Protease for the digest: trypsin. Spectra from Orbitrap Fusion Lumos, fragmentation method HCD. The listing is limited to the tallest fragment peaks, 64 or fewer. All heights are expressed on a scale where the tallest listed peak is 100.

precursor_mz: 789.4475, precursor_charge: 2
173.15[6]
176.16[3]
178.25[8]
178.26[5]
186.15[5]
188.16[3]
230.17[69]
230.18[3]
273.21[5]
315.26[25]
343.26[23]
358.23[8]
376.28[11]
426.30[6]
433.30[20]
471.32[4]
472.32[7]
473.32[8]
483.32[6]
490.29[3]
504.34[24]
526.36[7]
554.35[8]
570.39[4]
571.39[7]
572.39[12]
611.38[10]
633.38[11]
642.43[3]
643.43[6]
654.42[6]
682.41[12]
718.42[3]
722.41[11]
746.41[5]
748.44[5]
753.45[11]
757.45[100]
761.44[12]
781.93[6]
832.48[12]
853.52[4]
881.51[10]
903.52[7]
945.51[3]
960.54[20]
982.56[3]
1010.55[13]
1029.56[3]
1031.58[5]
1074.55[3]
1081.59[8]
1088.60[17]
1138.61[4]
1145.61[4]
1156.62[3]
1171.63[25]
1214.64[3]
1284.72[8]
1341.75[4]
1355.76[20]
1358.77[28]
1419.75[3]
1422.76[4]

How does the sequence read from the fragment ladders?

Precursor record: m/z 789.4475 | charge 2+ | neutral mass 1576.880 Da.

We read the y series from the C-terminus, starting from water plus a proton (19.018):
y1 376.28: +357.26 = K(+229.16)
y2 433.30: +57.02 = G
y3 504.34: +71.04 = A
y4 633.38: +129.04 = E
y5 761.44: +128.06 = Q
y6 832.48: +71.04 = A
y7 903.52: +71.04 = A
y8 960.54: +57.02 = G
y9 1031.58: +71.04 = A
y10 1088.60: +57.02 = G
Remaining mass between the last y ion and MH+: 489.29 = maybe L/I + M(+15.99), or P + Y, after taking off the terminal +229.16; order not shown

b-ion ladder, read starting at the N-terminus, from a single proton (1.007):
b1 343.26: +342.25 = L/I with the terminal +229.16
b2 490.29: +147.03 = M(+15.99)
b? 746.41: +256.12 = possibly Q + Q
b? 945.51: +199.10 = maybe A + Q; order not shown
b? 1074.55: +129.04 = E
Final b -> MH+ less water: 485.33 = maybe K(+229.16) + Q; order not shown

The assignment is [TMT6plex]-LM[Oxidation]GAGAAQEAGK[TMT6plex], and calculation gives its mass as 1576.865 Da. The mass differences alone cannot distinguish L from I.

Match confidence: confident, 99%
Ions assigned: {"376.28": "y1", "433.30": "y2", "504.34": "y3", "633.38": "y4", "761.44": "y5", "832.48": "y6", "903.52": "y7", "960.54": "y8", "1031.58": "y9", "1088.60": "y10", "343.26": "b1", "490.29": "b2", "746.41": "b6", "945.51": "b8", "1074.55": "b9", "1171.63": "y11-CH4SO", "426.30": "b2-CH4SO", "483.32": "b3-CH4SO", "554.35": "b4-CH4SO", "611.38": "b5-CH4SO", "682.41": "b6-CH4SO", "753.45": "b7-CH4SO", "881.51": "b8-CH4SO", "1010.55": "b9-CH4SO", "1081.59": "b10-CH4SO", "1138.61": "b11-CH4SO", "315.26": "a1", "718.42": "a6", "757.45": "prec-CH4SO²⁺", "230.17": "tag ion"}